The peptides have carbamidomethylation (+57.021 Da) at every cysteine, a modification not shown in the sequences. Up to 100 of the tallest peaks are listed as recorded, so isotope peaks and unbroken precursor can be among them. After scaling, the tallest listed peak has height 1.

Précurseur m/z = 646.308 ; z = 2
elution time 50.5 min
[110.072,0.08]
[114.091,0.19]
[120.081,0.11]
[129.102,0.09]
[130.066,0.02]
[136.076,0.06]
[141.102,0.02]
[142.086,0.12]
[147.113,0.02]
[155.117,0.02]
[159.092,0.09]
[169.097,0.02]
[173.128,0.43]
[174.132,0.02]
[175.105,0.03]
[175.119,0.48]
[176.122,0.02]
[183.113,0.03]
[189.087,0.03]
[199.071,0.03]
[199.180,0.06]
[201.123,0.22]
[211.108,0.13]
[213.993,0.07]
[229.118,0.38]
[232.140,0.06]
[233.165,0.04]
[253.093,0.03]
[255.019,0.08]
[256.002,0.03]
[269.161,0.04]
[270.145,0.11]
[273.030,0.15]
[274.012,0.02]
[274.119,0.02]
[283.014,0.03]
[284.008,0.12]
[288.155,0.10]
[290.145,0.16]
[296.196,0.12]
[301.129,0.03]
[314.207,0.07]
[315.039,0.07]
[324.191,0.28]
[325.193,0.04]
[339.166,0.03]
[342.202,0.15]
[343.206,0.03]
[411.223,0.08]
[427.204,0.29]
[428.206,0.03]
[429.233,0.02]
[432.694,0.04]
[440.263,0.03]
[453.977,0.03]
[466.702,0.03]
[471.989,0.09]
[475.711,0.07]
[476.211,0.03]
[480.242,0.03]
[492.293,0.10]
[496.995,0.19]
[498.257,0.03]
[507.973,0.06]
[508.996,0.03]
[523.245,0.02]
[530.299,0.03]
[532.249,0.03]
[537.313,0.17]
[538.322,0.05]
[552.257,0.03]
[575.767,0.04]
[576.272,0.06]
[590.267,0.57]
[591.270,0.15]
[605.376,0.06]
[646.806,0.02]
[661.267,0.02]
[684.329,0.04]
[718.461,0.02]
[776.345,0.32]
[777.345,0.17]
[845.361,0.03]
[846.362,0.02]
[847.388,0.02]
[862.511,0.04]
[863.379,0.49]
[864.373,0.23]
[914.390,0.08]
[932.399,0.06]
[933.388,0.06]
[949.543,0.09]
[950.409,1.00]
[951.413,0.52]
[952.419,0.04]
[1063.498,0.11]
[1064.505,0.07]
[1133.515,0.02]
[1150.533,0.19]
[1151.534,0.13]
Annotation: immonium H = 110.072; a1 = 114.091; immonium Y = 136.076; b1 = 142.086; immonium W = 159.092; y1 = 175.119; y1 iso1 = 176.122; a2 = 201.123; b2-H2O = 211.108; b2 = 229.118; internal-HD = 253.093; internal-SLS-H2O = 270.145; internal-SW = 274.119; internal-SLS = 288.155; y2 = 290.145; internal-YH = 301.129; a3 = 314.207; b3-H2O = 324.191; b3-H2O iso1 = 325.193; b3 = 342.202; b3 iso1 = 343.206; b4-H2O = 411.223; y3 = 427.204; y3 iso1 = 428.206; b4 = 429.233; y7-H2O^2 = 466.702; y7^2 = 475.711; y7^2 iso1 = 476.211; b5-H2O = 498.257; y8-H2O^2 = 523.245; y8^2 = 532.249; y9^2 = 575.767; y4 = 590.267; y4 iso1 = 591.270; b6-H2O = 684.329; y5 = 776.345; y5 iso1 = 777.345; y6-H2O = 845.361; y6-H2O iso1 = 846.362; b7-H2O = 847.388; y6 = 863.379; y7-H2O = 932.399; y7-NH3 = 933.388; y7 = 950.409; y7 iso1 = 951.413; y7 iso2 = 952.419; y8 = 1063.498; y8 iso1 = 1064.505; y9-NH3 = 1133.515; y9 = 1150.533; y9 iso1 = 1151.534
Best match: (+42.01)-VSLSSWYHDR
Match confidence: high
Organism: Homo sapiens | Order not shown by the fragments: none

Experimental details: Organism(s): Homo sapiens. The digest was prepared with trypsin. Fragmented using HCD.